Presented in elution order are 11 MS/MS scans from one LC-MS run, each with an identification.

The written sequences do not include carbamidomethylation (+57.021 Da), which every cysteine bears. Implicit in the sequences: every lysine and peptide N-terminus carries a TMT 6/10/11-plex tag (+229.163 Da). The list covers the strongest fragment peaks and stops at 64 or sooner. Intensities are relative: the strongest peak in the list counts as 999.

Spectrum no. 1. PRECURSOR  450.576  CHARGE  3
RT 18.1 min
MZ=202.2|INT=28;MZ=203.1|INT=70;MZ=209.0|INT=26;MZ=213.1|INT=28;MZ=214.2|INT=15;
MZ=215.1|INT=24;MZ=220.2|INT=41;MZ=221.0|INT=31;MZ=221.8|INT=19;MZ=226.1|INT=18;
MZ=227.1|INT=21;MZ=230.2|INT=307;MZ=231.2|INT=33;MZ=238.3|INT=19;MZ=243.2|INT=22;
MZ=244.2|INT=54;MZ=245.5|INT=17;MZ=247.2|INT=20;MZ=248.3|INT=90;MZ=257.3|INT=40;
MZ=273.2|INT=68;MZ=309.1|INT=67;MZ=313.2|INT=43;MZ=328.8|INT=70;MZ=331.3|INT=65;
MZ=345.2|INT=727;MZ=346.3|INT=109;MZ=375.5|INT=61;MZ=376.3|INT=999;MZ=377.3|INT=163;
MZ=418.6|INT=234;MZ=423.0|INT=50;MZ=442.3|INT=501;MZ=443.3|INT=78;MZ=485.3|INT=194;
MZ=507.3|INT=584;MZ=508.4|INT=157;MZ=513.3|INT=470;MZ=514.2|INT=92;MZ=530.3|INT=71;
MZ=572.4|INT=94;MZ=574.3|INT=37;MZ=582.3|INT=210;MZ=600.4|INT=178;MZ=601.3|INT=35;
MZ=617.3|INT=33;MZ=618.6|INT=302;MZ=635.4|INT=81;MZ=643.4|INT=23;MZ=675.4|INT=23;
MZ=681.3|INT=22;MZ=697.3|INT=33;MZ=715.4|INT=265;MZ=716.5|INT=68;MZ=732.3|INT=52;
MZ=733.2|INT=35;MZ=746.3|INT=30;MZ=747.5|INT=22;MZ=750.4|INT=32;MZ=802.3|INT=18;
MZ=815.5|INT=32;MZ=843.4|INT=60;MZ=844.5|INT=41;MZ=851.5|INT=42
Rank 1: DPASDQMK - 0.99
Explained intensity: 68% | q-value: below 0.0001 | Observed mass: 1348.706 Da
Explained peaks:
345.2,b1
376.3,y1
377.3,y1 13C
442.3,b2
443.3,b2 13C
485.3,a3
507.3,y2
508.4,y2 13C
513.3,b3
514.2,b3 13C
572.4,a4
582.3,b4-H2O
600.4,b4
601.3,b4 13C
635.4,y3
697.3,b5-H2O
715.4,b5
716.5,b5 13C
750.4,y4
843.4,b6
844.5,b6 13C

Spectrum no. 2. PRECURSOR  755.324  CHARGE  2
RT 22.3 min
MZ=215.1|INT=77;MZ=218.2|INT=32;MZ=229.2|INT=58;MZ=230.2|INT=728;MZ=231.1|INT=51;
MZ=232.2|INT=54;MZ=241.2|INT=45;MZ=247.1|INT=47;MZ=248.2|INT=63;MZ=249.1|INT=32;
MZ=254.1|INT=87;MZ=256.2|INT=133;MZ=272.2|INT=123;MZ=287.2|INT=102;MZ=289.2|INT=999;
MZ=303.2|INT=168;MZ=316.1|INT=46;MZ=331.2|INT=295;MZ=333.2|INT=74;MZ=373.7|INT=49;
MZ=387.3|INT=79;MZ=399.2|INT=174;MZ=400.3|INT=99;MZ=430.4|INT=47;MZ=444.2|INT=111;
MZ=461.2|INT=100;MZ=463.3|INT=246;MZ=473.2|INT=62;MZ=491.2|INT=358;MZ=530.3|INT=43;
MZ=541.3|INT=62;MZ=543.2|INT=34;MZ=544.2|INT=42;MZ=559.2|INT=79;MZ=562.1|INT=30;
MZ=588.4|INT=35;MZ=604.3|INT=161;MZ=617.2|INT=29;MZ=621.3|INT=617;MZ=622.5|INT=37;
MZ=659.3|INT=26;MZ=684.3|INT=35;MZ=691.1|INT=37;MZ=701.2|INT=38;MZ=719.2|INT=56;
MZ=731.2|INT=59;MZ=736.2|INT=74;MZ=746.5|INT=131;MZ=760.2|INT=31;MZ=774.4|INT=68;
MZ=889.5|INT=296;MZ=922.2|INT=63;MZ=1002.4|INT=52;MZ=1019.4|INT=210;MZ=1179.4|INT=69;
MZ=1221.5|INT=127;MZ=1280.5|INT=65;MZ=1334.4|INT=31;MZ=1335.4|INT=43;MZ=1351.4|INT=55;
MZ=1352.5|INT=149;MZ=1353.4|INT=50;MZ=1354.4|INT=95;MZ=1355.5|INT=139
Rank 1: TCPWDCGDGGR - 0.99
Explained intensity: 57% | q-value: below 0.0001 | Observed mass: 1508.633 Da
Explained peaks:
215.1,y2-NH3
232.2,y2
272.2,y3-NH3
289.2,y3
303.2,a1
331.2,b1
387.3,y4-NH3
444.2,y5-NH3
461.2,y5
463.3,a2
473.2,b2-H2O
491.2,b2
588.4,b3
604.3,y6-NH3
621.3,y6
622.5,y6 13C
719.2,y7-NH3
774.4,b4
889.5,b5
1002.4,y9-NH3
1019.4,y9
1179.4,y10
1221.5,b8

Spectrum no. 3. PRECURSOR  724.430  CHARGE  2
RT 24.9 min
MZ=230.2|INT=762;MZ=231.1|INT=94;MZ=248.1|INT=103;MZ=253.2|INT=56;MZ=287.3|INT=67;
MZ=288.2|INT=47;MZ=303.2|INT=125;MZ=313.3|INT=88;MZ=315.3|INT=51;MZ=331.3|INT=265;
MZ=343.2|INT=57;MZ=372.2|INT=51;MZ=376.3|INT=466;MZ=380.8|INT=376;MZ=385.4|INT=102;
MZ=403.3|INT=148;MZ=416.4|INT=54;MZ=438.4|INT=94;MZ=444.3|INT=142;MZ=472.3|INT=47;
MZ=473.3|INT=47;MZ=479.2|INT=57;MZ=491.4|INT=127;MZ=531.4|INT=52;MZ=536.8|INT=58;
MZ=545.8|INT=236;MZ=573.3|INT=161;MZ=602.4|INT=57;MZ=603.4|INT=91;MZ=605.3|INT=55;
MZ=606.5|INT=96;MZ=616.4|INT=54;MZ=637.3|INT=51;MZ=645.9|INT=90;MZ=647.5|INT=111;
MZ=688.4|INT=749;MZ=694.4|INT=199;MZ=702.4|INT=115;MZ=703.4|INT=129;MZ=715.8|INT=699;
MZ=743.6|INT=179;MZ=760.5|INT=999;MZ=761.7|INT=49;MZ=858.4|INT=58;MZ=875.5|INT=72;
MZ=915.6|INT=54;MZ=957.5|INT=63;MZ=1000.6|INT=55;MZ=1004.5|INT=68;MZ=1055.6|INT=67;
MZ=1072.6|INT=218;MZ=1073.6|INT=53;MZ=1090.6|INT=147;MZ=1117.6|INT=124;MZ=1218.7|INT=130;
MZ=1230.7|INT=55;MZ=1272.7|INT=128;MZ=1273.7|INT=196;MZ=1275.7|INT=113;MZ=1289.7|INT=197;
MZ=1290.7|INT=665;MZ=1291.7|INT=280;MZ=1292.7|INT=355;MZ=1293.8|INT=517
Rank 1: TIEDLRDK - 0.99
Explained intensity: 46% | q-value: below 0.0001 | Observed mass: 1446.845 Da
Explained peaks:
303.2,a1
331.3,b1
376.3,y1
380.8,y4++
416.4,a2
438.4,y5++
444.3,b2
491.4,y2
536.8,b7++
573.3,b3
647.5,y3
688.4,b4
715.8,precursor-H2O++
760.5,y4
761.7,y4 13C
875.5,y5
957.5,b6
1004.5,y6
1055.6,b7-NH3
1072.6,b7
1073.6,b7 13C
1117.6,y7

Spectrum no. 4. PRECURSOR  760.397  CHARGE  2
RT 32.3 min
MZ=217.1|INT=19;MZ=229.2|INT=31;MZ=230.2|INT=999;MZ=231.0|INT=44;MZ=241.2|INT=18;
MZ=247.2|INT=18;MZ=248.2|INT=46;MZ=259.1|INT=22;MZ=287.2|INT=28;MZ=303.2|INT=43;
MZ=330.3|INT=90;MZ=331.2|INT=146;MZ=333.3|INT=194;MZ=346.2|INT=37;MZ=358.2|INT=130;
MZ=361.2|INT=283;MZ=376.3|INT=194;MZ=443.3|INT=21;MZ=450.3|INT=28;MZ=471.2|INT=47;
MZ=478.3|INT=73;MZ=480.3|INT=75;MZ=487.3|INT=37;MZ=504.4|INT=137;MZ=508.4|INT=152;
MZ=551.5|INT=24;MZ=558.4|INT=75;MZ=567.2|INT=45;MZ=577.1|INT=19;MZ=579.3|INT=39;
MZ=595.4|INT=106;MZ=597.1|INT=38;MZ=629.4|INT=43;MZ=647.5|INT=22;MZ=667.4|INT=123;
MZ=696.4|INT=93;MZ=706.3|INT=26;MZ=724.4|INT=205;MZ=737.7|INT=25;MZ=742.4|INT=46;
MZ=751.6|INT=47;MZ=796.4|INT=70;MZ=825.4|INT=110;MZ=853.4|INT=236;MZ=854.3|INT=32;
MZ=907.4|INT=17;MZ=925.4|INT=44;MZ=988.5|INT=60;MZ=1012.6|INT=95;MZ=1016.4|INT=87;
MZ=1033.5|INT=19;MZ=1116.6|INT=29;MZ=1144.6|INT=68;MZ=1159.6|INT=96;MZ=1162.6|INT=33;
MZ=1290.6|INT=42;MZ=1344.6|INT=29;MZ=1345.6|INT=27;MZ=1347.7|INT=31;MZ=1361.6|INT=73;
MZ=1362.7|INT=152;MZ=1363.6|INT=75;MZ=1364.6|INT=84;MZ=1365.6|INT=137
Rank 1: MFSEEYQK - 0.99
Explained intensity: 50% | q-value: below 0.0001 | Observed mass: 1518.779 Da
Explained peaks:
333.3,a1
358.2,y1-H2O
361.2,b1
376.3,y1
480.3,a2
487.3,y2-NH3
504.4,y2
508.4,b2
567.2,a3
595.4,b3
667.4,y3
696.4,a4
706.3,b4-H2O
724.4,b4
751.6,precursor-H2O++
796.4,y4
825.4,a5
853.4,b5
854.3,b5 13C
907.4,y5-H2O
925.4,y5
988.5,a6
1012.6,y6
1016.4,b6
1116.6,a7
1144.6,b7
1159.6,y7

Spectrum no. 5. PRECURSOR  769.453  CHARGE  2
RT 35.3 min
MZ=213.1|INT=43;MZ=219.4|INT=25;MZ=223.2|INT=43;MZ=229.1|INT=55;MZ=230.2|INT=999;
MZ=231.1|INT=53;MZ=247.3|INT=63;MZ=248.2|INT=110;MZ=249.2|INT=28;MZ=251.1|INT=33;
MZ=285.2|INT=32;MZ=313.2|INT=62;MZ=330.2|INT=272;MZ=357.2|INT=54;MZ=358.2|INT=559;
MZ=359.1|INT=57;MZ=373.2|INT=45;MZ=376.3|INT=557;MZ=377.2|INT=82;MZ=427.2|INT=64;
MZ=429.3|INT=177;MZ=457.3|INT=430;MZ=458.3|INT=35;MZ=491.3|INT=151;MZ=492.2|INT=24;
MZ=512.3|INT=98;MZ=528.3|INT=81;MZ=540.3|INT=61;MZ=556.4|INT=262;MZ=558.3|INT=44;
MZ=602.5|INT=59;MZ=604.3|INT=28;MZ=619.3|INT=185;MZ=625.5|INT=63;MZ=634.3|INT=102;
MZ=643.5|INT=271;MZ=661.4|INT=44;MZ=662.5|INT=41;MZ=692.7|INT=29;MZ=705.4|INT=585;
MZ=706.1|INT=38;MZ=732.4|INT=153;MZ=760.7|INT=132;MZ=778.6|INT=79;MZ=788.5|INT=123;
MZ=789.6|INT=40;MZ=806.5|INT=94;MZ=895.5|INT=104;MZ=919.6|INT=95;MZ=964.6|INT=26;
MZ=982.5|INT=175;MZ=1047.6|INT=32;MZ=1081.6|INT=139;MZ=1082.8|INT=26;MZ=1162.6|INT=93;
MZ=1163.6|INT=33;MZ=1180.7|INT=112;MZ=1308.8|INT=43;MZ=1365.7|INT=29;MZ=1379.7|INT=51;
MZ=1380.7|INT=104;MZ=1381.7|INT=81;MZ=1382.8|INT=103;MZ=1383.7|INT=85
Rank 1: QVVSYLQDK - 0.99
Explained intensity: 57% | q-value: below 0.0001 | Observed mass: 1536.891 Da
Explained peaks:
330.2,a1
358.2,b1
359.1,b1 13C
376.3,y1
377.2,y1 13C
429.3,a2
457.3,b2
458.3,b2 13C
491.3,y2
492.2,y2 13C
528.3,a3
556.4,b3
619.3,y3
625.5,b4-H2O
643.5,b4
732.4,y4
760.7,precursor-H2O++
788.5,b5-H2O
789.6,b5-H2O 13C
806.5,b5
895.5,y5
919.6,b6
964.6,y6-H2O
982.5,y6
1047.6,b7
1081.6,y7
1082.8,y7 13C
1162.6,b8
1180.7,y8

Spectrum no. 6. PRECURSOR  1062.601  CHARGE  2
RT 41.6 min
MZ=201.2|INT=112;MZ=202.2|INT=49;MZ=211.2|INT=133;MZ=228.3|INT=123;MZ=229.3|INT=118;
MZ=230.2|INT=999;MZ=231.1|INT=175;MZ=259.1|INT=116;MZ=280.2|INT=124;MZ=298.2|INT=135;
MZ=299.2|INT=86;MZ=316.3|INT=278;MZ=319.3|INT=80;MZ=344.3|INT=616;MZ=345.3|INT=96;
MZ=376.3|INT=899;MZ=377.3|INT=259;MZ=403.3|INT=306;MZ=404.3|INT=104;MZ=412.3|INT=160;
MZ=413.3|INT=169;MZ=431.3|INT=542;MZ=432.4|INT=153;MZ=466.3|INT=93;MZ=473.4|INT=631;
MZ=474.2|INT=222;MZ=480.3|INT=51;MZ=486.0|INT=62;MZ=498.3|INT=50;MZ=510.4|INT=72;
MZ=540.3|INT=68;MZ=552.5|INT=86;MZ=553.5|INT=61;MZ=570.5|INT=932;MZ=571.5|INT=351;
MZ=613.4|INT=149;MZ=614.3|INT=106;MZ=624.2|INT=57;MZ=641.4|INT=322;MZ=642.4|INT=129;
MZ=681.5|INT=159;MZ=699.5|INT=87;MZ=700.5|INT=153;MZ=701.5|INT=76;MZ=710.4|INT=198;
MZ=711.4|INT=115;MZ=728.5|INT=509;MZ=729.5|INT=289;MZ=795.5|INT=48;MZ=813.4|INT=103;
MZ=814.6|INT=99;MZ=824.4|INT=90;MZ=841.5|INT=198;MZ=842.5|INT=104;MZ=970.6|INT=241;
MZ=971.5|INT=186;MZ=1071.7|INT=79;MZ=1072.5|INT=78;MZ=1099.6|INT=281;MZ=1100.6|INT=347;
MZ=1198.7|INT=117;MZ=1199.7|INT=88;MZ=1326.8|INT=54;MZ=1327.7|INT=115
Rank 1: NSPLSIEEVQVEPPK - 0.99
Explained intensity: 67% | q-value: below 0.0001 | Observed mass: 2123.187 Da
Explained peaks:
316.3,a1
344.3,b1
376.3,y1
377.3,y1 13C
403.3,a2
413.3,b2-H2O
431.3,b2
432.4,b2 13C
473.4,y2
474.2,y2 13C
510.4,b3-H2O
570.5,y3
571.5,y3 13C
613.4,a4
624.2,b4-NH3
641.4,b4
681.5,y4-H2O
699.5,y4
700.5,a5
710.4,b5-H2O
728.5,b5
729.5,b5 13C
813.4,a6
841.5,b6
842.5,b6 13C
970.6,b7
971.5,b7 13C
1071.7,a8
1099.6,b8
1198.7,b9
1199.7,b9 13C
1326.8,b10

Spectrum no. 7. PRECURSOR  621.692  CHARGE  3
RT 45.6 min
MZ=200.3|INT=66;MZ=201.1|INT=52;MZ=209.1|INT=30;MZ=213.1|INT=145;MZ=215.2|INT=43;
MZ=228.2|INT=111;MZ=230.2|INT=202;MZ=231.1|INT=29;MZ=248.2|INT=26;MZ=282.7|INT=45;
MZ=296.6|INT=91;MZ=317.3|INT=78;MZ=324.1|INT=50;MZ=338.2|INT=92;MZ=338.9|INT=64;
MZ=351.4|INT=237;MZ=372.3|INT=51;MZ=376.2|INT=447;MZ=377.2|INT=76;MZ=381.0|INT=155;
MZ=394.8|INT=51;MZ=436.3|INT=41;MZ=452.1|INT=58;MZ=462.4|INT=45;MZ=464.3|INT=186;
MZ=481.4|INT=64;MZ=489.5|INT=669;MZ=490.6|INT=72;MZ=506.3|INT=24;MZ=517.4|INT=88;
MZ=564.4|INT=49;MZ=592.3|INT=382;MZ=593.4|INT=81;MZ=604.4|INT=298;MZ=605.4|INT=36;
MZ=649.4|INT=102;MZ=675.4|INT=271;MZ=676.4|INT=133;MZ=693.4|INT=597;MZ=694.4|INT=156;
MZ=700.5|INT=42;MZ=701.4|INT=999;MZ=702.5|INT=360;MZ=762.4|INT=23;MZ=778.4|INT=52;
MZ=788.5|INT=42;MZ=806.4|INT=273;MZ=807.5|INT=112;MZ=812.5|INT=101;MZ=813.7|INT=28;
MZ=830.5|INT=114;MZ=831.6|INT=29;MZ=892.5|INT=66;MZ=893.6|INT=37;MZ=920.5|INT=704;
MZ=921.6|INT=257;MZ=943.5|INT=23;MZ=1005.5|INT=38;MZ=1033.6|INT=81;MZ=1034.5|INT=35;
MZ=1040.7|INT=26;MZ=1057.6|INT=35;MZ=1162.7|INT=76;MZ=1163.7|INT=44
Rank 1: SFQTINIEPDIK - 0.99
Explained intensity: 78% | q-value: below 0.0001 | Observed mass: 1862.054 Da
Explained peaks:
317.3,b1
351.4,y4++
376.2,y1
377.2,y1 13C
436.3,a2
464.3,b2
489.5,y2
490.6,y2 13C
517.4,b7++
564.4,a3
592.3,b3
593.4,b3 13C
604.4,y3
605.4,y3 13C
675.4,b4-H2O
693.4,b4
694.4,b4 13C
700.5,y10++
701.4,y4
702.5,y4 13C
788.5,b5-H2O
806.4,b5
807.5,b5 13C
812.5,y5-H2O
830.5,y5
831.6,y5 13C
920.5,b6
921.6,b6 13C
943.5,y6
1033.6,b7
1034.5,b7 13C
1057.6,y7
1162.7,b8
1163.7,b8 13C

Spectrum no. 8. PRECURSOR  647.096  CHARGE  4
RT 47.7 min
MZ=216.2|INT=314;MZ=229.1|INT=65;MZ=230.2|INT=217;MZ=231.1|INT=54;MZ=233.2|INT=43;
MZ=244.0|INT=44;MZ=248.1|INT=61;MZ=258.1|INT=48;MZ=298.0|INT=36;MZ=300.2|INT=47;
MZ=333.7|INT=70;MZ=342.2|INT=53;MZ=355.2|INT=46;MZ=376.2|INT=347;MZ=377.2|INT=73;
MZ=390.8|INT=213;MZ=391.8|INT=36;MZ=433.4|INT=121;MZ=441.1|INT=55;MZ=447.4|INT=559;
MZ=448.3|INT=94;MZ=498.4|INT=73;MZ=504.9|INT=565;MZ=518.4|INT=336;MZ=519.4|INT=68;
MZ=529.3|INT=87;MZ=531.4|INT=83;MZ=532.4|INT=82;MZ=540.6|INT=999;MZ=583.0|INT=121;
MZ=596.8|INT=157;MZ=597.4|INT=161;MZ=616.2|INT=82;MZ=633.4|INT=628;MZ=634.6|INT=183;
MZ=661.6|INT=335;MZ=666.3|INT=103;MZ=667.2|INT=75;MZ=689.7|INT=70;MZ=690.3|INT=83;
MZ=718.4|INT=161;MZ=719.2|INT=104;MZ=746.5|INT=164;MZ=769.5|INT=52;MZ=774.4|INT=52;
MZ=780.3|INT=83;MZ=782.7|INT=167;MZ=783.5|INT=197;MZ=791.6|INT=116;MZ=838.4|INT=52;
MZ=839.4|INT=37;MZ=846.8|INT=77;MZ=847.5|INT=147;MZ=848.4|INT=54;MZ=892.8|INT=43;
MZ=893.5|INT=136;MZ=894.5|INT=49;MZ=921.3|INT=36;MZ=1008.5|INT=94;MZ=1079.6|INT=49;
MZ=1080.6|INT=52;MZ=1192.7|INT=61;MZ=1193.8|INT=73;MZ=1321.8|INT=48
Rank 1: LGEHNIDALEGGEQFIDAAK - 0.99
Explained intensity: 64% | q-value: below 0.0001 | Observed mass: 2584.355 Da
Explained peaks:
333.7,b4++
376.2,y1
377.2,y1 13C
390.8,b5++
447.4,y2
448.3,y2 13C
504.9,b7++
518.4,y3
519.4,y3 13C
529.3,b3
540.6,b8++
596.8,b9++
633.4,y4
634.6,y4 13C
661.6,b10++
666.3,b4
690.3,b11++
718.4,b12++
746.5,y5
782.7,b13++
893.5,y6 or b6
1008.5,b7
1079.6,b8
1192.7,b9
1321.8,b10

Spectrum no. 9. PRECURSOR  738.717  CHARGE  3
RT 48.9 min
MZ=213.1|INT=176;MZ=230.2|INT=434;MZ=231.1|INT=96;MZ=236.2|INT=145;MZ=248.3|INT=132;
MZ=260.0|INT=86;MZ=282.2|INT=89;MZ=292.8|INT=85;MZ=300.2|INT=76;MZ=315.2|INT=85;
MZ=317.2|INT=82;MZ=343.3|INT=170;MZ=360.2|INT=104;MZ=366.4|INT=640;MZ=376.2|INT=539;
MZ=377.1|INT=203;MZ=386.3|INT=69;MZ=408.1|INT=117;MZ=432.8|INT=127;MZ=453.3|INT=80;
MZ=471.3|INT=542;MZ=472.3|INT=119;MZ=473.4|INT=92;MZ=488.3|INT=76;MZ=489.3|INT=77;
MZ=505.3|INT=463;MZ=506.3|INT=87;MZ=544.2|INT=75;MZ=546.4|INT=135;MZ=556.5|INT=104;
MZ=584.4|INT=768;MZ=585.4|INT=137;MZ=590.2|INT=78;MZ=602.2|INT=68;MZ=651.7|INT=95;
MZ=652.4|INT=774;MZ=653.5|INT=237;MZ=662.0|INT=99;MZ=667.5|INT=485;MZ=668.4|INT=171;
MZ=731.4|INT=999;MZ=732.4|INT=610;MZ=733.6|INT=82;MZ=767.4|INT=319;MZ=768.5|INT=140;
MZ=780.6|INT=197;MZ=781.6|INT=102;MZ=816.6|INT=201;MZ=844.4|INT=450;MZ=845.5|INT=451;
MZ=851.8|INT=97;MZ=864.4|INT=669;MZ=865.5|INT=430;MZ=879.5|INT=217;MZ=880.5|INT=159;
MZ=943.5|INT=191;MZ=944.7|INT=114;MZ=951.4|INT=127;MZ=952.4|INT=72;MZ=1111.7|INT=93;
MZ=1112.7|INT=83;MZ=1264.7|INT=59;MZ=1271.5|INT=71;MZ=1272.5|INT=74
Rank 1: IQLM[Oxidation]IVCCSPDFEK - 0.99
Explained intensity: 65% | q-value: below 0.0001 | Observed mass: 2213.129 Da
Explained peaks:
236.2,b2++
315.2,a1
343.3,b1
366.4,b4++
376.2,y1
432.8,y5++
453.3,b2-H2O
471.3,b2
472.3,b2 13C
488.3,y2-NH3
505.3,y2
506.3,y2 13C
556.5,y7++ or a3
584.4,b3
585.4,b3 13C
652.4,y3
653.5,y3 13C
731.4,b4
732.4,b4 13C
767.4,y4
768.5,y4 13C
844.4,b5
864.4,y5
865.5,y5 13C
943.5,b6
944.7,b6 13C
951.4,y6
952.4,y6 13C
1271.5,y8

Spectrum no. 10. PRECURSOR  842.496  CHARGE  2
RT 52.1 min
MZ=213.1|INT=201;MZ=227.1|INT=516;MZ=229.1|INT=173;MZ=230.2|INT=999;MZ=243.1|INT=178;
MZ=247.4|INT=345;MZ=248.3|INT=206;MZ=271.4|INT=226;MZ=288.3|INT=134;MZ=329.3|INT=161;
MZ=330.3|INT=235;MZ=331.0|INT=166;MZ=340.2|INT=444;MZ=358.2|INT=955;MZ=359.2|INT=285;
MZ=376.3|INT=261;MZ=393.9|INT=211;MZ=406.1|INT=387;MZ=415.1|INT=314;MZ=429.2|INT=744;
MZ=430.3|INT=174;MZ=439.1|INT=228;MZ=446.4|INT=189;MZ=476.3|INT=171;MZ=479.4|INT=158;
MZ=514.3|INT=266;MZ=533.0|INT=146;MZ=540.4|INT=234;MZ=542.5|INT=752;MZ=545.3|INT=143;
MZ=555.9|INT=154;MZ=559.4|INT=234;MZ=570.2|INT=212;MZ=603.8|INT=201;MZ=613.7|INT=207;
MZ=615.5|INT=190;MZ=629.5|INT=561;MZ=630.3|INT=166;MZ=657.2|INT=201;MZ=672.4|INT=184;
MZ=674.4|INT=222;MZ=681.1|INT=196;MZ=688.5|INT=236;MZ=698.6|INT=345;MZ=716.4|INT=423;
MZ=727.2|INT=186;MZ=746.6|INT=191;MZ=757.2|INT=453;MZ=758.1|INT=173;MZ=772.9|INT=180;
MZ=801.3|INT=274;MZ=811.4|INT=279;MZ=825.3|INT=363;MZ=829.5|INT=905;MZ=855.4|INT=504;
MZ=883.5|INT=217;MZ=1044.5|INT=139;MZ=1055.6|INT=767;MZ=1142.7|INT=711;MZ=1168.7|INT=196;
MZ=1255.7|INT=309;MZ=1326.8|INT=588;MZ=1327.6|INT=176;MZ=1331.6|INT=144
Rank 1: QALSSLPEIVLER - 0.99
Explained intensity: 44% | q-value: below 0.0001 | Observed mass: 1682.977 Da
Explained peaks:
330.3,a1
358.2,b1
359.2,b1 13C
429.2,b2
430.3,b2 13C
514.3,a3
542.5,b3
629.5,y5 or b4
688.5,a5
716.4,b5
811.4,b6-H2O
829.5,b6
855.4,y7
1055.6,y9
1142.7,y10
1168.7,b9
1255.7,y11
1326.8,y12

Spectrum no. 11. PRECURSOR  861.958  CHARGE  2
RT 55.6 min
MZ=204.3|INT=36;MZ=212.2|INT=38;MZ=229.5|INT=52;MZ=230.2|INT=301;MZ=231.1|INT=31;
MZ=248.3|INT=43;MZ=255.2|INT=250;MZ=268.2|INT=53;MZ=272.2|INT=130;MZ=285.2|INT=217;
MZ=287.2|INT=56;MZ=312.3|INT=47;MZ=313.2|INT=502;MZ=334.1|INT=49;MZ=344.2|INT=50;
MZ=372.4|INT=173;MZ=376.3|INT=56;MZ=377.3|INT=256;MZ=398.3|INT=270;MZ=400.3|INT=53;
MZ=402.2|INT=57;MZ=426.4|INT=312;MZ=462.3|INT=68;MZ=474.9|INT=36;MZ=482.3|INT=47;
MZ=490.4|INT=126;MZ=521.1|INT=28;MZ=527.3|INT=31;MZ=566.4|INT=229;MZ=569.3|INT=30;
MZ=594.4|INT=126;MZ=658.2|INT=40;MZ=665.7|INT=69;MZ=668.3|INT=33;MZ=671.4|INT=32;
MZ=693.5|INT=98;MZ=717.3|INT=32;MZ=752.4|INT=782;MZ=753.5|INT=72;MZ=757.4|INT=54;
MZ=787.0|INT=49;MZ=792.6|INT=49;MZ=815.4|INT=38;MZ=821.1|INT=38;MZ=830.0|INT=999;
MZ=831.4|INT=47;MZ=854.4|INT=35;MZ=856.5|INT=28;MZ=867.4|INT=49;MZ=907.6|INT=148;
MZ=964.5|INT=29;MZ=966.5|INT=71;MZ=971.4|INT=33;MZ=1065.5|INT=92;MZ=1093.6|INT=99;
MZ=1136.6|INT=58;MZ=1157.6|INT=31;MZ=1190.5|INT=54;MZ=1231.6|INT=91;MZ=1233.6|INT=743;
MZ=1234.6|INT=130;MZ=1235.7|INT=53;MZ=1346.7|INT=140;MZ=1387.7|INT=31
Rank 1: M[Oxidation]IPAVVDGEFFPR - 0.99
Explained intensity: 42% | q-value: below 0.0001 | Observed mass: 1721.901 Da
Explained peaks:
255.2,y2-NH3
272.2,y2
377.3,b1
402.2,y3-NH3
462.3,a2
490.4,b2
566.4,y4
569.3,b3-H2O
658.2,b4
752.4,y6
753.5,y6 13C
757.4,b5
856.5,b6
867.4,y7
966.5,y8
1065.5,y9
1136.6,y10
1157.6,b9
1233.6,y11
1234.6,y11 13C
1346.7,y12

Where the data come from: Organism of origin: Mus musculus. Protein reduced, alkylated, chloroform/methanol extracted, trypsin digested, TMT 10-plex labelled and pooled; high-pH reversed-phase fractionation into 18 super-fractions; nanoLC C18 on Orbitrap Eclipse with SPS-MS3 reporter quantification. The peptides result from digestion with trypsin. The mass spectrometer used for acquisition was Orbitrap Eclipse. The fragment scans are low resolution (about ±0.5 m/z).